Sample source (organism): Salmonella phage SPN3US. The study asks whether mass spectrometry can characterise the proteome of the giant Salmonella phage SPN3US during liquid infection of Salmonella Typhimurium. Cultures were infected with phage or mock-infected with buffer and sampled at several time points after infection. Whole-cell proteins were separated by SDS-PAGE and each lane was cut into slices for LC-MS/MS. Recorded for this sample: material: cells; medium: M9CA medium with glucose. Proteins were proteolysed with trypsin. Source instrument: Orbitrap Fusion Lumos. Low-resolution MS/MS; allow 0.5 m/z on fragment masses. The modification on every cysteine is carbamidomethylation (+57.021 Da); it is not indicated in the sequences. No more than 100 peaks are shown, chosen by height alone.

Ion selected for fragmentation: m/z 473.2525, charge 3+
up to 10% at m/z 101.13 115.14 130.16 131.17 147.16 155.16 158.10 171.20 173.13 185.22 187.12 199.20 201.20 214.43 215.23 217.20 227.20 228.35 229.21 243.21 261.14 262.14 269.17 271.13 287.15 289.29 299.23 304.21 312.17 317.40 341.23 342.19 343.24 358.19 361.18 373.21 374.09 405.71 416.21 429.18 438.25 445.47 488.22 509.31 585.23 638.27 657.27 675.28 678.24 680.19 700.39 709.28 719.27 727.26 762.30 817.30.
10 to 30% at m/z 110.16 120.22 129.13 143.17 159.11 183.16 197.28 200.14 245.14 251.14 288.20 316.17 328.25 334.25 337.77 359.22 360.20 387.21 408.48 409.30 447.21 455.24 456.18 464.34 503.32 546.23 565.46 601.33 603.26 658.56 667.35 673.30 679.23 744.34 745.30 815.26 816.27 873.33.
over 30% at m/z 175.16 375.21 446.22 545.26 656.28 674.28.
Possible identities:
1) [+42.0106]-KSTPFAAQVAAER, 60%
Observed mass: 1416.736 Da
Annotated peaks: y_1 +R at 175.16; y_2 +E at 304.21; y_3 +A at 375.21; y_4 +A at 446.22; y_5 +V at 545.26; y_6 +Q at 673.30; y_7 +A at 744.34; b_3 +[+42.0106]-KST at 359.22; b_4 +P at 456.18; b_5 +F at 603.26; b_6 +A at 674.28; b_7 +A at 745.30; b_8 +Q at 873.33; y_1-NH3 at 158.10; y_2-NH3 at 287.15; y_4-NH3 at 429.18; b_3-H2O at 341.23; b_4-H2O at 438.25; b_5-H2O at 585.23; b_6-H2O or y_6-NH3 at 656.28; y_4 iso1 at 447.21; y_5 iso1 at 546.23; b_6 iso1 at 675.28